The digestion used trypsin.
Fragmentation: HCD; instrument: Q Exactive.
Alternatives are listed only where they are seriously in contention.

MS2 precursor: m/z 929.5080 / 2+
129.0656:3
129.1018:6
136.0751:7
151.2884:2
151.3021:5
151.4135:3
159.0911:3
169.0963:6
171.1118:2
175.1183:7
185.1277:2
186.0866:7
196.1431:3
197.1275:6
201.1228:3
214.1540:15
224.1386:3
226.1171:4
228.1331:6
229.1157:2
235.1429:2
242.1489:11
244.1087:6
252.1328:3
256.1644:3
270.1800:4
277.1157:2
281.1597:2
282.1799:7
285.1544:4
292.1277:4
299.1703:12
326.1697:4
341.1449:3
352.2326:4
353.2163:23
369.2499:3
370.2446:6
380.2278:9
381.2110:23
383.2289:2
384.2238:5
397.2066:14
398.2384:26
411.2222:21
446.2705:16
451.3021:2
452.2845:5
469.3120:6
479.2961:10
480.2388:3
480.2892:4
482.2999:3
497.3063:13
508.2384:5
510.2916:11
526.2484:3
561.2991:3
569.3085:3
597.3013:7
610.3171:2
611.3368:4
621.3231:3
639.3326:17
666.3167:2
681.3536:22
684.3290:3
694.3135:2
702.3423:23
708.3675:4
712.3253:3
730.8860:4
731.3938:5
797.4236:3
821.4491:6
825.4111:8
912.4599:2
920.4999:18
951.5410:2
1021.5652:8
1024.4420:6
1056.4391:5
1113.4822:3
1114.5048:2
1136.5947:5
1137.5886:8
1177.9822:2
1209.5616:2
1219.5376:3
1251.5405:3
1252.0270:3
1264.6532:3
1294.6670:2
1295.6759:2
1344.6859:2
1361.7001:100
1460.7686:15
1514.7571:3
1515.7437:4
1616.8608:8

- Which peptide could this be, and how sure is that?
  QIGVVPQDSLLFDGTIR
Match confidence: 99%
Could also be: -

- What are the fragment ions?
  175.1183 (y1) | 446.2705 (y4) | 561.2991 (y5) | 708.3675 (y6) | 821.4491 (y7) | 1021.5652 (y9) | 1136.5947 (y10) | 1264.6532 (y11) | 1361.7001 (y12) | 681.3536 (y12^2) | 1460.7686 (y13) | 730.8860 (y13^2) | 1616.8608 (y15) | 242.1489 (b2) | 299.1703 (b3) | 398.2384 (b4) | 497.3063 (b5) | 1344.6859 (y12-NH3) | 224.1386 (b2-H2O) | 281.1597 (b3-H2O) | 380.2278 (b4-H2O) | 381.2110 (b4-NH3) | 479.2961 (b5-H2O) | 214.1540 (a2) | 370.2446 (a4) | 469.3120 (a5) | 920.4999 (prec-H2O^2) | 171.1118 (int(IG)) | 197.1275 (int(VP)) | 201.1228 (int(SL)) | 226.1171 (int(PQ)) | 256.1644 (int(GVV)) | 270.1800 (int(IGV)) | 341.1449 (int(PQD)) | 353.2163 (int(GVVP)) | 369.2499 (int(IGVV)) | 731.3938 (y13^2 iso1)

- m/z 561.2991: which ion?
  The signal at m/z 561.2991 is annotated y5: the last 5 residues (DGTIR), charge 1+.

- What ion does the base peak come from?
  m/z 1361.7001 corresponds to y12, i.e. the last 12 residues (PQDSLLFDGTIR), charge 1+.

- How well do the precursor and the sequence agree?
  m/z calculated: 929.5071. Resulting error: +1.0 ppm.

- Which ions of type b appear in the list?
  b2, b3, b4 and b5.